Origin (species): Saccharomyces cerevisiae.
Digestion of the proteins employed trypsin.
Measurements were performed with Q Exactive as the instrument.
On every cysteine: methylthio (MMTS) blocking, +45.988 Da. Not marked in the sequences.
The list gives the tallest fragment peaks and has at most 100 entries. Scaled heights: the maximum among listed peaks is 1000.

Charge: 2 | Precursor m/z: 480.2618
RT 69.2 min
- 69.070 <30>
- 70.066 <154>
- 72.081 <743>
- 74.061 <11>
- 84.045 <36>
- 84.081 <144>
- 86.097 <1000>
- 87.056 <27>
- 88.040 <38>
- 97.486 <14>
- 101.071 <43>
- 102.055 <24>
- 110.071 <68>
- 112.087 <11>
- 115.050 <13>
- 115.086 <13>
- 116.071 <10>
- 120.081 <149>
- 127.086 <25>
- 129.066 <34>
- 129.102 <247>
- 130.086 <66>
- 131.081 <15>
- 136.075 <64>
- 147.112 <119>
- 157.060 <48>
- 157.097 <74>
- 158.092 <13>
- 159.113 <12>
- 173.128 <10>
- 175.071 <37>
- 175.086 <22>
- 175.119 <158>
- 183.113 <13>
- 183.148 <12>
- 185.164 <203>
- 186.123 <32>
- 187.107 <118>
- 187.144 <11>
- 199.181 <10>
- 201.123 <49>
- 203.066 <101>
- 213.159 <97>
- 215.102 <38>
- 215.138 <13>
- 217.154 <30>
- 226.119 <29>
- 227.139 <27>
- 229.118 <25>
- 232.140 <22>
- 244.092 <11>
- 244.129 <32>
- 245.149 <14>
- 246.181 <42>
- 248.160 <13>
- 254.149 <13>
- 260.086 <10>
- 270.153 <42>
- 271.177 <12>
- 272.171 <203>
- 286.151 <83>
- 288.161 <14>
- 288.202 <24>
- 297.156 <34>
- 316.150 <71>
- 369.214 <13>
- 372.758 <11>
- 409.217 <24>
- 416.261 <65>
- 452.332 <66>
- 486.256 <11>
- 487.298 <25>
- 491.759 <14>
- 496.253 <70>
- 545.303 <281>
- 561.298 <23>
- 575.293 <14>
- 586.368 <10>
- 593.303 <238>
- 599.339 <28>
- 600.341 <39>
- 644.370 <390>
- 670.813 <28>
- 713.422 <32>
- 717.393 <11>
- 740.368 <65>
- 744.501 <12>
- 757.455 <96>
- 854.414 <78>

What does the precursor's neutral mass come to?
(m/z − 1.00728) × 2 = 958.509 Da.

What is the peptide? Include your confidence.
{"SDIVEQLR": "99%"}

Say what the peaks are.
86.10 [L/I immonium]; 72.08 [V immonium]; 644.37 [y5]; 545.30 [y4]; 185.16 [IV-CO internal]; 175.12 [y1]; 203.07 [b2]; 213.16 [IV internal]; 757.46 [y6]; 316.15 [b3]; 416.26 [y3]; 201.12 [DI-CO internal]; 101.07 [Q immonium]; 88.04 [D immonium]; 175.07 [a2]; 84.05 [E-H2O immonium]; 229.12 [DI internal]; 288.20 [y2]; 102.06 [E immonium]; 158.09 [y1-NH3]; 271.18 [y2-NH3]; 112.09 [R-NH3 immonium]

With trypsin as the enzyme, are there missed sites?
Missed sites: 0.

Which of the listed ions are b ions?
b2 and b3.

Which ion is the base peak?
The signal at m/z 86.097 is annotated L/I immonium: the immonium ion of leucine or isoleucine.